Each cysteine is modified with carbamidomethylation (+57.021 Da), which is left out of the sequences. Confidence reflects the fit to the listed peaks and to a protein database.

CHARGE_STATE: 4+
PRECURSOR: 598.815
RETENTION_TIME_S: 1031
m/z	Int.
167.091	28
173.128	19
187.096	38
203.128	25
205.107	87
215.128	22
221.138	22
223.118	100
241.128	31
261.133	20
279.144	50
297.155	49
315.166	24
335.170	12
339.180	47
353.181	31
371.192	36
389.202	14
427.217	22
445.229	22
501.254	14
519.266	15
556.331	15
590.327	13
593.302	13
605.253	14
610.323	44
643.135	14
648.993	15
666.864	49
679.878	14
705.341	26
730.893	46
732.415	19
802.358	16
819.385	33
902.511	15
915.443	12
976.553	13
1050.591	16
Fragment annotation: GGSI internal 315.166, EIQ-H2O internal 353.181, EIQ internal 371.192, b(10) 2+ 610.323, b(11) 2+ 666.864, y(7) 705.341, b(12) 2+ 730.893, y(8)-NH3 802.358, y(8) 819.385, y(9)-NH3 915.443
Best hit: (pyro)-QRQKKAHVMEIQLNGGSIEDK
Estimated confidence: 90%
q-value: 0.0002
Measured neutral mass: 2391.231 Da

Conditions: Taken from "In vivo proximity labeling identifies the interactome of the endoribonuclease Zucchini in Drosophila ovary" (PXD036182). Taxonomy: Drosophila melanogaster. The sample: material: ovary; genotype: transgenic Zucchini-TurboID; treatment: bait: Zucchini-TurboID; extract: streptavidin-enriched biotinylated peptides. Enzyme: trypsin. Acquisition details: instrument Orbitrap Eclipse, fragmentation HCD.